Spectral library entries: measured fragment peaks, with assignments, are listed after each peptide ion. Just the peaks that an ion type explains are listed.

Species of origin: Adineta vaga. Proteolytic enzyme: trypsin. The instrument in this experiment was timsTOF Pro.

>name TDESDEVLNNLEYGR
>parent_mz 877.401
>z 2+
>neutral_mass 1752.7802
mz	rel_int	label
217.0817	129	b2
395.2042	268	y3
415.1447	144	b4-18
463.2222	134	int. LEYG
524.2470	531	y4
530.1740	163	b5-18
548.1846	159	b5
637.3329	234	y5
659.2154	200	b6-18
677.2292	328	b6
751.3755	419	y6
758.2848	258	b7-18
776.2980	481	b7
865.4169	943	y7
868.3906	151	p-18(2+)
868.8947	325	p-17(2+)
889.3770	266	b8
978.5004	1000	y8
1077.5675	308	y9
END
Confidence: secure

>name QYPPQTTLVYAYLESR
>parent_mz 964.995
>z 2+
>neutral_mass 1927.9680
mz	rel_int	label
262.1520	21	y2
264.1324	36	a2
292.1297	38	b2
372.1529	18	b3-17
389.1823	34	b3
486.2388	18	b4
504.2768	27	y4
667.3416	45	y5
697.3270	24	b6-18
738.3787	21	y6
770.9058	90	y13(2+)
810.9188	35	y14-17(2+)
819.4305	841	y14(2+)
819.9319	1000	y14(2+) isotope
900.9621	46	y15(2+)
901.4377	102	y7
955.9864	250	p-18(2+)
1000.5071	21	y8
1113.5955	38	y9
1214.6503	35	y10
1315.6873	16	y11
END
Confidence: secure

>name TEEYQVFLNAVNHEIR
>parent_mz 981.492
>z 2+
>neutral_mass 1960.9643
mz	rel_int	label
288.2010	296	y2
342.1266	101	b3-18
360.1400	298	b3
417.2461	431	y3
421.1698	123	int. EYQ
495.2069	144	a4
523.2018	334	b4
554.3068	385	y4
633.2484	238	b5-18
651.2671	542	b5
668.3448	694	y5
720.3897	190	y12(2+)
722.3287	243	a6
732.3124	317	b6-18
733.3055	215	b6-17
750.3291	850	b6
767.4114	108	y6
801.9246	111	y13(2+)
802.4249	210	y13(2+) isotope
838.4500	263	y7
879.3815	109	b7-18
897.3931	116	b7
935.4750	118	y8-17
952.4924	862	y8
972.9802	756	p-17(2+)
1010.4879	211	b8
1065.5721	475	y9
1066.5800	475	y9 isotope
1212.6421	1000	y10
END
Confidence: secure

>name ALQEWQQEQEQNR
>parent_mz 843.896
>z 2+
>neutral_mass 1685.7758
mz	rel_int	label
313.1888	158	b3
417.2205	289	y3
424.2216	78	b4-18
442.2301	515	b4
444.1886	47	int. QEW
521.7369	50	y8-17(2+)
530.2424	56	y8(2+)
546.2649	418	y4
600.3162	319	a5
611.2861	47	b5-17
614.7761	84	y9-17(2+)
623.2853	66	y9(2+)
623.7877	75	y9(2+) isotope
628.3113	537	b5
657.2980	62	y5-17
674.3214	592	y5
687.8086	65	y10(2+)
739.3364	55	b6-17
742.8270	150	y11-18(2+)
743.3287	266	y11-17(2+)
751.8372	378	y11(2+)
756.3652	272	b6
799.8668	88	y12-17(2+)
803.3647	688	y6
834.8924	188	p-18(2+)
835.3859	634	p-17(2+)
867.3986	61	b7-17
884.4283	264	b7
913.4055	57	y7-18
914.3936	107	y7-17
931.4211	1000	y7
996.4453	67	b8-17
1013.4711	138	b8
1041.4673	57	y8-18
1042.4629	180	y8-17
1059.4774	652	y8
1141.5239	53	b9
1228.5393	50	y9-17
1245.5604	442	y9
1270.5693	49	b10
1357.5911	61	y10-17
1358.5941	62	y10-17 isotope
1374.6096	188	y10
END
Confidence: secure

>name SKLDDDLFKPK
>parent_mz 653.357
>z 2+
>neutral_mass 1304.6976
mz	rel_int	label
216.1323	43	b2
227.1387	55	y2-17
244.1653	439	y2
276.1729	78	int. FK
311.2062	98	b3-18
329.2202	228	b3
346.0881	115	int. DDD
372.2593	239	y3
444.2448	123	b4
459.1725	355	int. LDDD
501.3168	78	y4-18
519.3307	135	y4
559.2768	138	b5
609.8390	215	y10(2+)
632.4133	175	y5
644.3538	282	p-18(2+)
644.8466	157	p-17(2+)
656.2921	54	b6-18
674.3030	186	b6
747.4423	228	y6
759.3877	45	a7
787.3896	135	b7
844.4619	53	y7-18
862.4656	248	y7
906.4553	145	a8
916.4395	50	b8-18
934.4502	193	b8
959.4836	48	y8-18
977.4897	697	y8
1062.5504	263	b9
1090.5782	1000	y9
END
Confidence: secure